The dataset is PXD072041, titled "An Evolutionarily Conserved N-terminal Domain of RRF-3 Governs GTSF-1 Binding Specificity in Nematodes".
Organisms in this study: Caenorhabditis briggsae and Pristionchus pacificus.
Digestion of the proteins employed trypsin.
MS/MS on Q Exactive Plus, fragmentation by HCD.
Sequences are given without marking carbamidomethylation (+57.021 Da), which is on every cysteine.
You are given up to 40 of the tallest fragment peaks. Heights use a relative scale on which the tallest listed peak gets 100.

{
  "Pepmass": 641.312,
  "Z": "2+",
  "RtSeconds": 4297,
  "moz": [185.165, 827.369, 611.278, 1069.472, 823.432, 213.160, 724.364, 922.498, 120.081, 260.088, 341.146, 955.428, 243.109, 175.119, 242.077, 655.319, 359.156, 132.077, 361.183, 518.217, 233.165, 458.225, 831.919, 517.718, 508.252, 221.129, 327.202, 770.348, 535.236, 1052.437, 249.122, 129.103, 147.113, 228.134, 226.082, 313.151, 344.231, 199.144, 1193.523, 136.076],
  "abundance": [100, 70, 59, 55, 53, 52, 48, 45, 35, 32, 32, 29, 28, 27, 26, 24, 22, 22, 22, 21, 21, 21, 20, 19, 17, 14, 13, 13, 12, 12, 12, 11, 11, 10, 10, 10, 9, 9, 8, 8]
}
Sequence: VLNQGDFFGER
Posterior probability: 0.90
Other candidates: none found
Mods: none; Elemental formula: C57H84N16O18; Calculated monoisotopic mass: 1280.6149 Da; Intensity explained: 49%; Backbone bonds with an ion: 8 of 10; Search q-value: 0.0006; Order not fixed by the main ion series: V1-L2, G9-E10
Fragment matches: y1 at 175.119 | y3 at 361.183 | y4 at 508.252 | y5 at 655.319 | y6 at 770.348 | y7 at 827.369 | y8 at 955.428 | y9 at 1069.472 | y9(2+) at 535.236 | b2 at 213.160 | b3 at 327.202 | y9-NH3 at 1052.437 | a2 at 185.165 | int LN at 228.134 | int NQ at 243.109 | Imm-F at 120.081